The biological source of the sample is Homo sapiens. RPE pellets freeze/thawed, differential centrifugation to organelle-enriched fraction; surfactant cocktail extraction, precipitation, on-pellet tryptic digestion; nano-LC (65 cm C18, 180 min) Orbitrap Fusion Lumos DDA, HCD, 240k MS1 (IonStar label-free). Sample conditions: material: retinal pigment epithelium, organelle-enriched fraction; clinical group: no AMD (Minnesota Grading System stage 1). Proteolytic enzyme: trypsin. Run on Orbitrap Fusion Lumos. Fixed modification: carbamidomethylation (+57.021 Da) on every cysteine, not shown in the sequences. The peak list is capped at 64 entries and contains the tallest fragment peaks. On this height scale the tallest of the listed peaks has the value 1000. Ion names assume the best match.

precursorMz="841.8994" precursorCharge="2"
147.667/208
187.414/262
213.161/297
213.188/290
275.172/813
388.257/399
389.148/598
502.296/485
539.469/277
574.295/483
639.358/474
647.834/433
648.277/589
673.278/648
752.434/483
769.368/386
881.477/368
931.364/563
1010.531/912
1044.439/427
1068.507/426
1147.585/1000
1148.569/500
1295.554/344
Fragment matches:
275.172  y3
388.257  y4
502.296  y5
639.358  y6
752.434  y7
881.477  y8
1010.531  y9
1147.585  y10
574.295  y10²⁺
647.834  y11²⁺
389.148  b4
673.278  b6
931.364  b8
1044.439  b9
1295.554  b11
648.277  b11²⁺
769.368  y13-NH3²⁺
Likeliest peptide: AGMEFHEELHNLGAK [0.99]
Molecular formula: C73H111N21O23S
Error: -2.4 ppm
Matched intensity: 81%
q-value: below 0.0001
Protein: Inactive phospholipase C-like protein 1 (PLCL1, Q15111)
Taxon: Homo sapiens